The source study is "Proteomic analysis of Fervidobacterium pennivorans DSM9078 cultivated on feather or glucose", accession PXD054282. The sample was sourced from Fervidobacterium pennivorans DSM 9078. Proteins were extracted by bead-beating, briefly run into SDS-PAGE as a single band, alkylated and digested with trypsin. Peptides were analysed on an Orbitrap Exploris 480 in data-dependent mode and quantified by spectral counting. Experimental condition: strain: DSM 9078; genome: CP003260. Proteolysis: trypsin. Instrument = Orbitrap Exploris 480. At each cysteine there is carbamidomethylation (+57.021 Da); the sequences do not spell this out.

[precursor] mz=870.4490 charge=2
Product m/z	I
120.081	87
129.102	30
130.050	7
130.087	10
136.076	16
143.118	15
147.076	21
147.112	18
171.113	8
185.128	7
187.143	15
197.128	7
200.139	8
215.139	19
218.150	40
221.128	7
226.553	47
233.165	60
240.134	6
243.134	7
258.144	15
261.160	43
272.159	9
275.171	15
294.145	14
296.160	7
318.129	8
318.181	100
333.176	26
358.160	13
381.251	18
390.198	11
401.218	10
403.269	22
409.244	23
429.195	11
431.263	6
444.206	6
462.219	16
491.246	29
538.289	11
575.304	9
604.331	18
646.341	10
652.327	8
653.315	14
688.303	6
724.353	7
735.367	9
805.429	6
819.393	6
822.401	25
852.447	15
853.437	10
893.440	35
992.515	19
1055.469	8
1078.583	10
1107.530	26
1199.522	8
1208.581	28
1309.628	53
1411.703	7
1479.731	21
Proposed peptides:
* IFGITTDVASMITDQK	0.99
Precursor mass error: +1.3 ppm
Share of listed intensity explained: 63%
Bonds covered: 14 of 15
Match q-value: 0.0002
Protein: ABC-type maltose transport systems, permease component (Ferpe_0982, H9UC49)
Protein positions: 440-455
Organism: Fervidobacterium pennivorans
Observed mass: 1738.883 Da
Stretches of unproven order: I1-F2
Fragment matches: 120.081 immonium F | 129.102 y1-H2O | 130.087 y1-NH3 | 143.118 int(GI-CO) | 147.112 y1 | 171.113 int(GI) | 187.143 int(IT-CO) | 197.128 int(IT-H2O) | 215.139 int(IT) | 233.165 a2 | 258.144 y2-NH3 | 261.160 b2 | 272.159 int(GIT) | 275.171 y2 | 318.129 int(TTD) | 318.181 b3 | 390.198 y3 | 403.269 a4 | 431.263 b4 | 491.246 y4 | 604.331 y5 | 735.367 y6 | 822.401 y7 | 893.440 y8 | 992.515 y9 | 1107.530 y10 | 1208.581 y11 | 1309.628 y12 | 1479.731 y14